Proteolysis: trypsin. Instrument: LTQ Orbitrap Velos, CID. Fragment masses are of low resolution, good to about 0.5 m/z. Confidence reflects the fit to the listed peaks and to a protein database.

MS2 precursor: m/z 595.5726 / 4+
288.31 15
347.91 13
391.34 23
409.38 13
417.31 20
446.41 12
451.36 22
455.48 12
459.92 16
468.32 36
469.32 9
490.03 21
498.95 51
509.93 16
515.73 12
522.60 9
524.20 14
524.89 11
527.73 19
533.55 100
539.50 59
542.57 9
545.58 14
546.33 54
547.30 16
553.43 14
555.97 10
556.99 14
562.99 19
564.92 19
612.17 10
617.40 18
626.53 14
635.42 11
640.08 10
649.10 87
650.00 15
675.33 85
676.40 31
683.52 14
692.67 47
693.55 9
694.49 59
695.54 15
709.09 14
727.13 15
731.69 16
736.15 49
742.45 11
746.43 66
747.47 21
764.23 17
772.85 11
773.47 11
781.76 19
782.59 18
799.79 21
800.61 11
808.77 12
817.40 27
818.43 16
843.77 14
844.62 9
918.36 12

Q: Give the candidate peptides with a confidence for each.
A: [+304.2054]-YLLSQSSPAPLTAAEEELR
P(correct): 99%
Not ruled out: none

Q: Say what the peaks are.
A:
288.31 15 y2
347.91 13 n/a
391.34 23 n/a
409.38 13 n/a
417.31 20 y3
446.41 12 n/a
451.36 22 n/a
455.48 12 n/a
459.92 16 n/a
468.32 36 b1
469.32 9 b1 isotope
490.03 21 n/a
498.95 51 b6²⁺
509.93 16 n/a
515.73 12 n/a
522.60 9 n/a
524.20 14 n/a
524.89 11 n/a
527.73 19 n/a
533.55 100 n/a
539.50 59 n/a
542.57 9 n/a
545.58 14 n/a
546.33 54 y4
547.30 16 y4 isotope
553.43 14 a2
555.97 10 n/a
556.99 14 n/a
562.99 19 n/a
564.92 19 y10²⁺
612.17 10 n/a
617.40 18 n/a
626.53 14 b9²⁺
635.42 11 n/a
640.08 10 n/a
649.10 87 y12²⁺
650.00 15 n/a
675.33 85 y5
676.40 31 y5 isotope
683.52 14 n/a
692.67 47 y13²⁺
693.55 9 n/a
694.49 59 b3
695.54 15 b3 isotope
709.09 14 n/a
727.13 15 n/a
731.69 16 b11²⁺
736.15 49 y14²⁺
742.45 11 n/a
746.43 66 y6
747.47 21 y6 isotope
764.23 17 n/a
772.85 11 n/a
773.47 11 n/a
781.76 19 n/a
782.59 18 n/a
799.79 21 n/a
800.61 11 n/a
808.77 12 n/a
817.40 27 y7
818.43 16 y7 isotope
843.77 14 n/a
844.62 9 n/a
918.36 12 n/a

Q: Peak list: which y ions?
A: y2, y3, y4, y5, y6, y7, y10, y12, y13 and y14.

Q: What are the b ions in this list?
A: b1, b3, b6, b9 and b11.